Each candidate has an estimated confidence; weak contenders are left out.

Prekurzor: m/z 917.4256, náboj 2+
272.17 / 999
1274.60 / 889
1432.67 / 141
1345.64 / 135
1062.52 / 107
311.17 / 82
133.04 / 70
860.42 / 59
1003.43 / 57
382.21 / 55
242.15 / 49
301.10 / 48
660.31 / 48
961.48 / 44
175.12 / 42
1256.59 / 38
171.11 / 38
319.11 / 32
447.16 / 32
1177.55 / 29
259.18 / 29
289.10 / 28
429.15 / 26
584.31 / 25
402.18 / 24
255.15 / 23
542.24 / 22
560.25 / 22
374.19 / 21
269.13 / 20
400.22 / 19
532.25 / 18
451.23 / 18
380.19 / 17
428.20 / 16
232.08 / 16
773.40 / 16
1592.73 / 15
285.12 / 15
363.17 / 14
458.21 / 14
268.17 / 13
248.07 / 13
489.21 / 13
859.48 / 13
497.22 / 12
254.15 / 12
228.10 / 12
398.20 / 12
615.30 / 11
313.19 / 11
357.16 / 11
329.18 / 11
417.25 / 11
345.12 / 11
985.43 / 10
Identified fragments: {"y1 +R": 175.12, "y2 +P": 272.17, "y5 +SWD": 660.31, "y6 +L": 773.40, "y7 +S": 860.42, "y8 +T": 961.48, "y9 +T": 1062.52, "y10 +D": 1177.55, "y11 +P": 1274.60, "y12 +A": 1345.64, "y13 +S": 1432.67, "b2 +LG": 171.11, "b3 +A": 242.15, "b4 +C(+57.02)": 402.18, "b5 +S": 489.21, "b6 +A": 560.25, "y2-NH3": 255.15, "y11-H2O": 1256.59, "b6-H2O": 542.24, "a4": 374.19, "a6": 532.25, "internal-AC(+57.02)": 232.08, "internal-C(+57.02)S": 248.07, "internal-GAC(+57.02)": 289.10, "internal-AC(+57.02)S-H2O": 301.10, "internal-AC(+57.02)S": 319.11, "internal-PDTTSL": 615.30, "imm(C(cam))": 133.04}
Plausible peptides: {"LGAC(+57.02)SAPDTTSLSWDPR": 0.99}
Monoisotopic mass: 1832.8363 Da; Precursor mass error: +0.2 ppm; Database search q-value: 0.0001; Protein's organism: Trichoplusia ni; Measured neutral mass: 1832.837 Da

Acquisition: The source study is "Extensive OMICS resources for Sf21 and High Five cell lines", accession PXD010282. The study's record names Spodoptera frugiperda and Trichoplusia ni. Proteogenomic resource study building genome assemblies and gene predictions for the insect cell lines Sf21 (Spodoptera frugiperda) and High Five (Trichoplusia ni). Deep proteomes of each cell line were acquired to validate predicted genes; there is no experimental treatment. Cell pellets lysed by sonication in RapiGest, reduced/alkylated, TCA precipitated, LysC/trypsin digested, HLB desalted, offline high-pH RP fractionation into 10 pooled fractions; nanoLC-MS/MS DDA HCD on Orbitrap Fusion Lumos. The sample: strain: High Five; material: cells; extract: tryptic peptides, high pH reversed-phase prefractionated; method: MaxQuant Andromeda peak list, HCD FTMS. Proteins were digested with trypsin. Fragment peaks have been charge-reduced to 1+ wherever their charge could be determined.